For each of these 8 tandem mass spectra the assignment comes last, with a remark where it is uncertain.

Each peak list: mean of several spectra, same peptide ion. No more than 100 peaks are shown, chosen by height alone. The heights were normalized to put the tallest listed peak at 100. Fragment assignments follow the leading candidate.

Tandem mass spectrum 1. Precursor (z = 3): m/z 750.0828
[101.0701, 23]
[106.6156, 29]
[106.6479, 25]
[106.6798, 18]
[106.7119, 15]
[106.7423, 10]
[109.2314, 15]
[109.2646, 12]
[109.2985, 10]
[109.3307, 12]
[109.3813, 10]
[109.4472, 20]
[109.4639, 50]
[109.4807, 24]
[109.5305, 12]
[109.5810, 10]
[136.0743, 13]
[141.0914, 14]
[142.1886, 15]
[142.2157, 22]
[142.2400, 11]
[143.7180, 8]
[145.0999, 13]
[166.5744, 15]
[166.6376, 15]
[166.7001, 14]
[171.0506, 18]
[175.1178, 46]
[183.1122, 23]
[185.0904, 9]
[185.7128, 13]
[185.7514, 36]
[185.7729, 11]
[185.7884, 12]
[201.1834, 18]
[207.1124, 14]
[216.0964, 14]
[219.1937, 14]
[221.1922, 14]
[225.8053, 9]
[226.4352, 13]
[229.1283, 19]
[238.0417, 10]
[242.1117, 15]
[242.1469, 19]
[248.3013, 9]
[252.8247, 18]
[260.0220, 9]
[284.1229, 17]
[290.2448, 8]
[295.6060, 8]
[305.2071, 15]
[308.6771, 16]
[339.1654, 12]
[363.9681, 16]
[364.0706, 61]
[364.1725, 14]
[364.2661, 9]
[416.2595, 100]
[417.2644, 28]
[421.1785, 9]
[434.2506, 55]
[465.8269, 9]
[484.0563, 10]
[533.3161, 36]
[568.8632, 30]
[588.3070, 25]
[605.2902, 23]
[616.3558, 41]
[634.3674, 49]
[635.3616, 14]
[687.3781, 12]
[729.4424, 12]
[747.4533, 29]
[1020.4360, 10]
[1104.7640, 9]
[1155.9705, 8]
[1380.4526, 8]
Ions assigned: 175.1178 -> y_1; 416.2595 -> y_4; 588.3070 -> y_6; 687.3781 -> y_7; 434.2506 -> b_1; 533.3161 -> b_2; 634.3674 -> b_3; 747.4533 -> b_4; 229.1283 -> y_2-NH3; 616.3558 -> b_3-H2O; 729.4424 -> b_4-H2O; 242.1469 -> GIA internal; 305.2071 -> whole tag; 417.2644 -> y_4 isotope; 635.3616 -> b_3 isotope
Putative IDs:
  [iTRAQ8plex]-EVTIVN[Deamidated]TGTVLQ[Deamidated]VGDGIAR - 90%
Modified residues: an iTRAQ 8-plex tag on the N-terminus, deamidation on N6 and deamidation on Q12
Elemental formula: C90[13C]7H166N25[15N]O34
Protein's organism: Arabidopsis thaliana

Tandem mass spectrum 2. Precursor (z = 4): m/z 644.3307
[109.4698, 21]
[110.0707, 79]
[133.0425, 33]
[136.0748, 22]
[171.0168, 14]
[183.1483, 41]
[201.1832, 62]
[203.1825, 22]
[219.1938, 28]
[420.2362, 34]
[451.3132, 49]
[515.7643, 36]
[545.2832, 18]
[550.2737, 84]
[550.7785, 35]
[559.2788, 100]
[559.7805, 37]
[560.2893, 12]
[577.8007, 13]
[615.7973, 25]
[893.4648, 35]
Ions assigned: 451.3132 -> y_1; 420.2362 -> b_1; 893.4648 -> b_5; 515.7643 -> b_6^2+; 559.2788 -> b_7^2+; 550.2737 -> b_7-H2O^2+; 615.7973 -> b_8-H2O^2+; 110.0707 -> immonium H; 133.0425 -> immonium C(cam); 550.7785 -> b_7-H2O^2+ isotope; 559.7805 -> b_7^2+ isotope; 560.2893 -> b_7^2+ 2nd isotope
Putative IDs:
  [iTRAQ8plex]-DLSLC[Carbamidomethyl]HSMIPLGSC[Carbamidomethyl]TM[Oxidation]K[iTRAQ8plex] - 65%
  [iTRAQ8plex]-DLSLC[Carbamidomethyl]HSM[Oxidation]IPLGSC[Carbamidomethyl]TMK[iTRAQ8plex] - 25%

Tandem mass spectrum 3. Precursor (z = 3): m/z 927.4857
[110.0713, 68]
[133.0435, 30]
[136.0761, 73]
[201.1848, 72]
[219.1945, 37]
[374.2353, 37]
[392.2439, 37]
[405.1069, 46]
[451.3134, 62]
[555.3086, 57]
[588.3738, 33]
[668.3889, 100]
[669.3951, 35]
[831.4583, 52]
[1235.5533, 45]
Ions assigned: 451.3134 -> y_1; 588.3738 -> y_2; 392.2439 -> b_1; 555.3086 -> b_2; 668.3889 -> b_3; 831.4583 -> b_4; 1235.5533 -> b_7; 405.1069 -> C[Carbamidomethyl]ED internal; 110.0713 -> immonium H; 133.0435 -> immonium C(cam); 136.0761 -> immonium Y; 669.3951 -> b_3 isotope
Putative IDs:
  [iTRAQ8plex]-SYLYC[Carbamidomethyl]EDVAEAFEVVLHK[iTRAQ8plex] - 90%
Modified residues: an iTRAQ 8-plex tag on the N-terminus, carbamidomethylation on C5 and an iTRAQ 8-plex tag on K18
Elemental formula: C113[13C]14H194N28[15N]2O37S

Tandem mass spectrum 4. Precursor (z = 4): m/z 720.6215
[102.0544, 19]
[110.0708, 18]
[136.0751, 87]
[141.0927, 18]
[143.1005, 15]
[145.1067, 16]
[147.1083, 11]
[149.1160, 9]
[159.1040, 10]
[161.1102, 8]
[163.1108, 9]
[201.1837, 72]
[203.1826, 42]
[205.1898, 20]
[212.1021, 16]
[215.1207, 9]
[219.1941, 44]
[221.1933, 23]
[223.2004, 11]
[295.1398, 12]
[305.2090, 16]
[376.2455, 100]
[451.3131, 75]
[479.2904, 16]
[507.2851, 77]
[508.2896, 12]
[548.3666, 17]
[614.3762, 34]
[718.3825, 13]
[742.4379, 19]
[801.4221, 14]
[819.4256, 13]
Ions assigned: 451.3131 -> y_1; 614.3762 -> y_2; 742.4379 -> y_4; 376.2455 -> b_1; 507.2851 -> b_2; 718.3825 -> b_4; 819.4256 -> b_5; 801.4221 -> b_5-H2O; 479.2904 -> a_2; 212.1021 -> PN internal; 102.0544 -> immonium E; 136.0751 -> immonium Y; 305.2090 -> whole tag; 508.2896 -> b_2 isotope
Putative IDs:
  [iTRAQ8plex]-AMPNTLM[Oxidation]FRPADGNETAGAYK[iTRAQ8plex] - 90%
Modified residues: an iTRAQ 8-plex tag on the N-terminus, oxidation on M7 and an iTRAQ 8-plex tag on K21
Elemental formula: C111[13C]14H199N33[15N]2O38S2
Protein's organism: Arabidopsis thaliana

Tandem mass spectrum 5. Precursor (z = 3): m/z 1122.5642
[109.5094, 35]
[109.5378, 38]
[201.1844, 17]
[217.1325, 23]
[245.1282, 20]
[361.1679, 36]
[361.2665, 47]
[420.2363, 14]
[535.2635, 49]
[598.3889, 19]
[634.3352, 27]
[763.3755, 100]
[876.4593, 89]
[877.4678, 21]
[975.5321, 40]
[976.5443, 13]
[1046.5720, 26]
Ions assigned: 598.3889 -> y_2; 420.2363 -> b_1; 535.2635 -> b_2; 634.3352 -> b_3; 763.3755 -> b_4; 876.4593 -> b_5; 975.5321 -> b_6; 1046.5720 -> b_7; 217.1325 -> PF-CO internal; 245.1282 -> PF internal; 877.4678 -> b_5 isotope; 976.5443 -> b_6 isotope
Putative IDs:
  [iTRAQ8plex]-DDVELVAVNDPFITTEYMTYM[Oxidation]FK[iTRAQ8plex] - 60%
  [iTRAQ8plex]-DDVELVAVNDPFITTEYM[Oxidation]TYMFK[iTRAQ8plex] - 30%

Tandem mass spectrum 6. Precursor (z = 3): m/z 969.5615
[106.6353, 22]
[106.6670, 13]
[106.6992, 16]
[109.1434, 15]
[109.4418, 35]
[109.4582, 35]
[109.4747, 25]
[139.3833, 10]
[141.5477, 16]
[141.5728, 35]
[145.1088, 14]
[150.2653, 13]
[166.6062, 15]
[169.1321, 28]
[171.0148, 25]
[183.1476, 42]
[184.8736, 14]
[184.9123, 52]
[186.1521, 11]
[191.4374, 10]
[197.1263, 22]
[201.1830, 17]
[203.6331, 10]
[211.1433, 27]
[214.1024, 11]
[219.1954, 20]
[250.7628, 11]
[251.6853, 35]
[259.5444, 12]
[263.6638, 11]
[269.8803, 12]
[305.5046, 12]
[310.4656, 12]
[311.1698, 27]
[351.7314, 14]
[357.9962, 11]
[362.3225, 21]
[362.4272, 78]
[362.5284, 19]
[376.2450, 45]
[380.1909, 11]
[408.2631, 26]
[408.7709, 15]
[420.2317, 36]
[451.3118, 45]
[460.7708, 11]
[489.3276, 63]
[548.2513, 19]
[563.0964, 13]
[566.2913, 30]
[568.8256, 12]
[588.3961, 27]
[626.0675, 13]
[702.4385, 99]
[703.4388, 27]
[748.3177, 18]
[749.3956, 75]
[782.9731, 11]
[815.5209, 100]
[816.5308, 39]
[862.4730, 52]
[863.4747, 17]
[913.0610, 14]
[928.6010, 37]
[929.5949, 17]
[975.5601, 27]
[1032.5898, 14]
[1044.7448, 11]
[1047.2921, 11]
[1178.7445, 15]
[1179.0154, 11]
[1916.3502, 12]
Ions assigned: 451.3118 -> y_1; 376.2450 -> b_1; 489.3276 -> b_2; 588.3961 -> b_3; 702.4385 -> b_4; 815.5209 -> b_5; 928.6010 -> b_6; 703.4388 -> b_4 isotope; 816.5308 -> b_5 isotope; 929.5949 -> b_6 isotope
Putative IDs:
  [iTRAQ8plex]-AIVNLISN[Deamidated]PVN[Deamidated]STVPIAAEVFK[iTRAQ8plex] - 60%
  [iTRAQ8plex]-AIVNIISN[Deamidated]PVN[Deamidated]STVPIAAEVFK[iTRAQ8plex] - 30%

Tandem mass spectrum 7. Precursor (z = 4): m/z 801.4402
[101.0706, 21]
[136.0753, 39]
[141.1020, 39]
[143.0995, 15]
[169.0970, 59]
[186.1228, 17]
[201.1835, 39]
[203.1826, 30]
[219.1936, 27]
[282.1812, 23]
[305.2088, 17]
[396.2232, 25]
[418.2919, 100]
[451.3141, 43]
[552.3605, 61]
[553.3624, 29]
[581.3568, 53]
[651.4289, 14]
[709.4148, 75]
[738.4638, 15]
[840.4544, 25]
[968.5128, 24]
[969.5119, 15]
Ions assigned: 451.3141 -> y_1; 552.3605 -> y_2; 651.4289 -> y_3; 738.4638 -> y_4; 418.2919 -> b_1; 581.3568 -> b_2; 709.4148 -> b_3; 840.4544 -> b_4; 968.5128 -> b_5; 141.1020 -> PA-CO internal; 169.0970 -> PA internal; 282.1812 -> PAI internal; 396.2232 -> PAIN internal; 101.0706 -> immonium Q; 136.0753 -> immonium Y; 305.2088 -> whole tag; 553.3624 -> y_2 isotope; 969.5119 -> b_5 isotope
Putative IDs:
  [iTRAQ8plex]-LYQMQQNGTLLFPAINVNDSVTK[iTRAQ8plex] - 90%
Modified residues: an iTRAQ 8-plex tag on the N-terminus and an iTRAQ 8-plex tag on K23
Elemental formula: C129[13C]14H232N36[15N]2O42S
Protein's organism: Arabidopsis thaliana

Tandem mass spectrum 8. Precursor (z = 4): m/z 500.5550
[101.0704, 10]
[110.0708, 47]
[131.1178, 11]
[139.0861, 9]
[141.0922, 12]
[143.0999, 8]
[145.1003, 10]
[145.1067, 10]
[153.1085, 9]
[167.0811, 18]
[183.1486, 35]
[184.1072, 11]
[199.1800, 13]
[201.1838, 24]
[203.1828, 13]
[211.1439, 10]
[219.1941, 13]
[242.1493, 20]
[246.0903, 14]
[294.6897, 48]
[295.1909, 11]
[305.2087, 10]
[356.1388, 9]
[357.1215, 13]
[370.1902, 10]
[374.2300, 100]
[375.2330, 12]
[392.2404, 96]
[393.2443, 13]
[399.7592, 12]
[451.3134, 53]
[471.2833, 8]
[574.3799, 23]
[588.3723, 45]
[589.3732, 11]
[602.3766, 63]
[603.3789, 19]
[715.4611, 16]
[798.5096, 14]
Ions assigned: 451.3134 -> y_1; 588.3723 -> y_2; 294.6897 -> y_2^2+; 798.5096 -> y_4; 399.7592 -> y_4^2+; 392.2404 -> b_1; 602.3766 -> b_3; 715.4611 -> b_4; 471.2833 -> b_2-H2O; 574.3799 -> a_3; 183.1486 -> PL-CO internal; 211.1439 -> PL internal; 242.1493 -> LQ internal; 246.0903 -> MN internal; 101.0704 -> immonium Q; 110.0708 -> immonium H; 305.2087 -> whole tag; 295.1909 -> y_2^2+ isotope; 393.2443 -> b_1 isotope; 589.3732 -> y_2 isotope; 603.3789 -> b_3 isotope
Putative IDs:
  [iTRAQ8plex]-SPLLLQMNPIHK[iTRAQ8plex] - 99%
Modified residues: an iTRAQ 8-plex tag on the N-terminus and an iTRAQ 8-plex tag on K12
Elemental formula: C77[13C]14H155N23[15N]2O22S

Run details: The sample was taken from Arabidopsis thaliana. Fragmentation type: HCD.